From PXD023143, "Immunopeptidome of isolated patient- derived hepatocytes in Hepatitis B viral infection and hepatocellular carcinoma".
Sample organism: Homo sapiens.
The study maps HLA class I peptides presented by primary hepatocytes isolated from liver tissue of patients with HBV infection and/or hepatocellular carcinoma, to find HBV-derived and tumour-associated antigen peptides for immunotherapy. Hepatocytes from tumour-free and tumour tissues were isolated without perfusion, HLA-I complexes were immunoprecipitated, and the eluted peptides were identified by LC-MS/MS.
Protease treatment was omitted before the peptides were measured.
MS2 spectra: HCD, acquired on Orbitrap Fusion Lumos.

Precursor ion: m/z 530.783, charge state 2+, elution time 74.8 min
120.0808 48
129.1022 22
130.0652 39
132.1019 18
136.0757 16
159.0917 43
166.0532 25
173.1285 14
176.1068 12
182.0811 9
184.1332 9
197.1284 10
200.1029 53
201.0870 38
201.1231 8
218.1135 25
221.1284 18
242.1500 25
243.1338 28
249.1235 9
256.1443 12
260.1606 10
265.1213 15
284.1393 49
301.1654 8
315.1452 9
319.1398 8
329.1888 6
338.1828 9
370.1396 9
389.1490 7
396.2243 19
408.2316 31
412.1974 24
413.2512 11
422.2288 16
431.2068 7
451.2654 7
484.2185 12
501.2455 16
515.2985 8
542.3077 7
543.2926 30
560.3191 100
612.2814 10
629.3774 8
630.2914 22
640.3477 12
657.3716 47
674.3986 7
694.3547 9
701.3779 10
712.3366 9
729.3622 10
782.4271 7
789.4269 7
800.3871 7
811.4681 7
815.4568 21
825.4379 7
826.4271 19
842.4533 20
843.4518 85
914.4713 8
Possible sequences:
1. KLGNFPWQA [0.99]
Elemental formula: C51H73N13O12 | Theoretical neutral mass: 1059.5502 Da | Matched intensity: 59% | Cleavages seen: 4 of 8 | Source protein: Complement C1r subcomponent-like protein (C1RL, Q9NZP8) | Residues: 252-260 | Neutral mass: 1059.551 Da
Peak labels:
ion	m/z
F immonium	120.0808
W immonium	159.0917
y2-H2O	200.1029
y2-NH3	201.0870
y2	218.1135
internal PW-CO	256.1443
internal PW	284.1393
internal WQ	315.1452
internal GNF	319.1398
b6++	329.1888
b4-NH3	396.2243
internal PWQ	412.1974
b4	413.2512
b7++	422.2288
internal FPW	431.2068
y4-NH3	484.2185
y4	501.2455
b5-H2O	542.3077
b5-NH3	543.2926
b5	560.3191
a6	629.3774
b6-NH3	640.3477
b6	657.3716
a7	815.4568
b7-H2O	825.4379
b7-NH3	826.4271
b7	843.4518